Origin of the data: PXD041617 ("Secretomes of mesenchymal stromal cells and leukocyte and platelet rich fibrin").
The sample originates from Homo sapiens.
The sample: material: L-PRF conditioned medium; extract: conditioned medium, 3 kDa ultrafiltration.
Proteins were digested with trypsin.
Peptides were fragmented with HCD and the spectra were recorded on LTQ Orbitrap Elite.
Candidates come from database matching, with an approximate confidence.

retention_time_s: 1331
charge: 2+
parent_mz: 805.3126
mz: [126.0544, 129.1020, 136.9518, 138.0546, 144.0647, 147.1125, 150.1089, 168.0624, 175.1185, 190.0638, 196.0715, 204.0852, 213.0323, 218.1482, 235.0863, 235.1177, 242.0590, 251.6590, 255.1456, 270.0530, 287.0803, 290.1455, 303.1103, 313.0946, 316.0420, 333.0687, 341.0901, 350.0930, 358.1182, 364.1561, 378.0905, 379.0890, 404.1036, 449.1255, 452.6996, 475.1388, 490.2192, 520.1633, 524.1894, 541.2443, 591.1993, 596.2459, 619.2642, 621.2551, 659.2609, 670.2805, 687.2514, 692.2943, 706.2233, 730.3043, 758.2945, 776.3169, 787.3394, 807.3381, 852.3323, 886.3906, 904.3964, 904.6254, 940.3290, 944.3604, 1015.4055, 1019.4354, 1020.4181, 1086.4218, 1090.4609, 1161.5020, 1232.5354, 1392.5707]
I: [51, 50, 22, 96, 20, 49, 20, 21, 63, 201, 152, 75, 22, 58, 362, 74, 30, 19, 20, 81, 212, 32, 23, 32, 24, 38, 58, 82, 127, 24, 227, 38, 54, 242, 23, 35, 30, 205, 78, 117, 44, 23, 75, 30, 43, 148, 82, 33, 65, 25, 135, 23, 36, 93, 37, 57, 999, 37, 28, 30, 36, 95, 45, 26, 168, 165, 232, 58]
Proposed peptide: [+57.0215]-C[+57.0215]C[+57.0215]AAADPHEC[+57.0215]YAK, 90%
Mods: carbamidomethylation on the N-terminus, carbamidomethylation on C1, carbamidomethylation on C2 and carbamidomethylation on C10 | Formula: C64H96N20O23S3 | Monoisotopic mass: 1608.6119 Da | Error: -0.8 ppm | Share of listed intensity explained: 63% | Bond coverage: 11 of 12 | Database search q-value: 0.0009 | Protein's organism: Homo sapiens | Order taken from the database: C10-Y11
Fragment ions: y1 +K 147.11; y2 +A 218.15; y4 +C[+57.0215]Y 541.24; y5 +E 670.28; y6 +H 807.34; y7 +P 904.40; y7++ 452.70; y8 +D 1019.44; y9 +A 1090.46; y10 +A 1161.50; y11 +A 1232.54; y12 +C[+57.0215] 1392.57; b2 +[+57.0215]-C[+57.0215]C[+57.0215] 378.09; b3 +A 449.13; b4 +A 520.16; b5 +A 591.20; b6 +D 706.22; b8 +PH 940.33; y1-H2O 129.10; y7-H2O 886.39; a1 190.06; a2 350.09; int PH 235.12; int C[+57.0215]AA 303.11; int PHEC[+57.0215] 524.19; int PHEC[+57.0215]Y 687.25; int PHEC[+57.0215]YA 758.29